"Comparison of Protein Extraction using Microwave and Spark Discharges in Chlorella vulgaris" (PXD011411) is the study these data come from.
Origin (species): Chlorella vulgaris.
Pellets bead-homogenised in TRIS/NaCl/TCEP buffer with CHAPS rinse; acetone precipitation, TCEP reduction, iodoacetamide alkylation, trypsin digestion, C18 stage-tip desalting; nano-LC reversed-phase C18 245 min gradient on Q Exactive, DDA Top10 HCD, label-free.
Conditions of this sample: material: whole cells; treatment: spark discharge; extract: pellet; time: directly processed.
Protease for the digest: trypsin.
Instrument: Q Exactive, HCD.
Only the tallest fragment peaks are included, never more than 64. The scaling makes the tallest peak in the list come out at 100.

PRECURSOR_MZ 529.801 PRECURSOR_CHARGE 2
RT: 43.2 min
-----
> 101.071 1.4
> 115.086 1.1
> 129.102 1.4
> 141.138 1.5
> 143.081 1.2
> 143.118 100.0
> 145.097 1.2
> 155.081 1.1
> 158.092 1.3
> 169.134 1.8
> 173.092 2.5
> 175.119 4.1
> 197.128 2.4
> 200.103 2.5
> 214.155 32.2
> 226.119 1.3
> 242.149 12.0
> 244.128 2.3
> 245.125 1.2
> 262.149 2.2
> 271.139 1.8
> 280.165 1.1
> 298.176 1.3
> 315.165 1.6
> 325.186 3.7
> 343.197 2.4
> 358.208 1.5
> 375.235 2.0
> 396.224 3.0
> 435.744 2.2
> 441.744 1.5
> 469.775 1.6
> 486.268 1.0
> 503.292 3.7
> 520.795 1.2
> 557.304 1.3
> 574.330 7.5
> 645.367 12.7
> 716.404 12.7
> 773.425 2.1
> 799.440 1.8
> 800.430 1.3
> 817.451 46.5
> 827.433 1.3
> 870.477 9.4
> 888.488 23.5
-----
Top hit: [+57.0215]-IATAAAQLSR
Confidence in the match: 80%
Neutral mass: 1057.587 Da
Fragment annotation: 143.118 a1+, 817.451 y8+, 214.155 a2+, 888.488 y9+, 645.367 y6+, 716.404 y7+, 242.149 b2+, 870.477 y9-H2O+, 574.330 y5+, 175.119 y1+, 325.186 b3-H2O+, 503.292 y4+, 396.224 b4-H2O+, 173.092 internal-AT, 200.103 internal-AQ, 343.197 b3+, 244.128 internal-ATA, 262.149 y2+, 435.744 y9-H2O++, 375.235 y3+, 271.139 internal-AAQ, 799.440 y8-H2O+, 315.165 internal-ATAA, 358.208 y3-NH3+, 101.071 imm Q, 226.119 internal-ATA-H2O, 557.304 y5-NH3+, 158.092 y1-NH3+, 800.430 y8-NH3+, 520.795 p-H2O++, 245.125 y2-NH3+, 143.081 internal-AA, 145.097 internal-AT-CO, 155.081 internal-AT-H2O, 115.086 internal-AA-CO, 486.268 y4-NH3+